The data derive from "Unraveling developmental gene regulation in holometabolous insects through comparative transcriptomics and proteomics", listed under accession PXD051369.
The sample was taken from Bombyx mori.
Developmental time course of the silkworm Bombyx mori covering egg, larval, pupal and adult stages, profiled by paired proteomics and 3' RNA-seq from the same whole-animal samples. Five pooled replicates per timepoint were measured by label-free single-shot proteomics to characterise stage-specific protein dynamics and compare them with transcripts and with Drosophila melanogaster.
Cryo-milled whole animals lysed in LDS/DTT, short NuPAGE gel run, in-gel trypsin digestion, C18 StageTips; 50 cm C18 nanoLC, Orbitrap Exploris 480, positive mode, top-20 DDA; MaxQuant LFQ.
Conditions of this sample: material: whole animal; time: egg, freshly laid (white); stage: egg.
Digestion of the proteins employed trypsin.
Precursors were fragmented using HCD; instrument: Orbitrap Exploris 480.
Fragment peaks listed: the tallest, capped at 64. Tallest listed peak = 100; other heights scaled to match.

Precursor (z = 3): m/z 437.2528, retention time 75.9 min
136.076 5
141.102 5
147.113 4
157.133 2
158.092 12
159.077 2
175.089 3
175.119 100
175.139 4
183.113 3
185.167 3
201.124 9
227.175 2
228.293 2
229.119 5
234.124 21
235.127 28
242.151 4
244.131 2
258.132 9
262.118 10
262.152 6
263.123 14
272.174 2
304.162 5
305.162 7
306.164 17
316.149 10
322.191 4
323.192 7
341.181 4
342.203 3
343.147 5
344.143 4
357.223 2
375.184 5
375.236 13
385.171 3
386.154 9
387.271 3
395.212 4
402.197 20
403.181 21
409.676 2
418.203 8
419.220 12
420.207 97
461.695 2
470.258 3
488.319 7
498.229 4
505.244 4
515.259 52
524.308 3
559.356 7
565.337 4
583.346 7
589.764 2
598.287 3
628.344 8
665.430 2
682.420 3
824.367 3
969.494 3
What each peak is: 158.092 -> y1-NH3; 175.119 -> y1; 242.151 -> b2; 258.132 -> y4^2+; 304.162 -> y2; 306.164 -> y5-NH3^2+; 342.203 -> int(VEI); 418.203 -> y3; 470.258 -> b4; 498.229 -> y4-NH3; 515.259 -> y4; 565.337 -> b5-H2O; 583.346 -> b5; 628.344 -> y5; 682.420 -> b6
Proposed sequence: [Acetyl]-AKVEIVLPNER (prob. 80%)